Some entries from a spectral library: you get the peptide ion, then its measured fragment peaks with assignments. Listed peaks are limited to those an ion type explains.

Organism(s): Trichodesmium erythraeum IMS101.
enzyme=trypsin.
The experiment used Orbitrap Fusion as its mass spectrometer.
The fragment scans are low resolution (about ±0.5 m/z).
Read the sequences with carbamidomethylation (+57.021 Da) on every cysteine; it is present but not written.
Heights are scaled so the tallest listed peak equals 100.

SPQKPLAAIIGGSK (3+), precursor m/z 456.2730
129.1 46 y1-H2O
147.1 26 y1
157.1 24 a2
185.1 25 b2
234.2 16 y2
291.1 19 y3
348.1 100 y4
443.2 17 y5-H2O
461.2 97 y5
462.2 32 y5+i
574.3 29 y6
645.3 20 y7
651.3 13 b6
716.4 22 y8
722.4 15 b7
793.5 12 b8
926.5 18 y10
How sure: firm, 99%